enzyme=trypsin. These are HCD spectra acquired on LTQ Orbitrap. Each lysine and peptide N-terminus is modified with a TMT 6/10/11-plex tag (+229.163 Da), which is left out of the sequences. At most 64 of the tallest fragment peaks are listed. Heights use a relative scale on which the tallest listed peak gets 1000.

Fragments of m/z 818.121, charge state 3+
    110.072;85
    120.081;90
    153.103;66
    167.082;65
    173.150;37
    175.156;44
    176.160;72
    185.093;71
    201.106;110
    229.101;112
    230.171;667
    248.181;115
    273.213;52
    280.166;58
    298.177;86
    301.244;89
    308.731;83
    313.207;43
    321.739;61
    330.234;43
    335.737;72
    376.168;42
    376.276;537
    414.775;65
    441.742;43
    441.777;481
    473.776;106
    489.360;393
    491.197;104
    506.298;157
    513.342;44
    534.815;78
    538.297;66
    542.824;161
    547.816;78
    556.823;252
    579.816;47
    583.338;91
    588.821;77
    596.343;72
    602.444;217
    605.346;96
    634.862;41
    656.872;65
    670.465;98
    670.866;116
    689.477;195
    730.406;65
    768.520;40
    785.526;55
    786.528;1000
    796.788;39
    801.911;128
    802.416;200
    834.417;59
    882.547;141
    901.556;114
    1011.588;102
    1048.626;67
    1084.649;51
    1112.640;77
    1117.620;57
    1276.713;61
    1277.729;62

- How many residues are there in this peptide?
  15 residues long.

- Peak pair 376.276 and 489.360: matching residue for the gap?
  The gap is 113.084, which matches leucine or isoleucine (L/I), residue mass 113.084.

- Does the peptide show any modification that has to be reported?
  Yes. Present: oxidation on M1.

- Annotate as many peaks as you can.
  immonium F	120.081
intact tag	230.171
internal PSL-H2O	280.166
internal PSL	298.177
internal PMF	376.168
y1	376.276
b4++	473.776
y2	489.360
internal PMFD	491.197
b5++	538.297
b6-H2O++	579.816
b6++	588.821
y3	602.444
b2-CH4SO	670.465
y4	689.477
y5-H2O	768.520
y5	786.528
precursor-CH4SO+++	796.788
y12-H2O++	802.416
b4-CH4SO	882.547
y6	901.556
b5-CH4SO	1011.588
y7	1048.626
b6-CH4SO	1112.640
y9	1276.713

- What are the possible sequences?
  M[Oxidation]KPDETPMFDPSLLK [very strong, 99%]

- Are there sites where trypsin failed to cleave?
  No, none.

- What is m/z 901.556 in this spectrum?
  Ion: y6. m/z: 901.556. Corresponds to the last 6 residues (DPSLLK), charge 1+.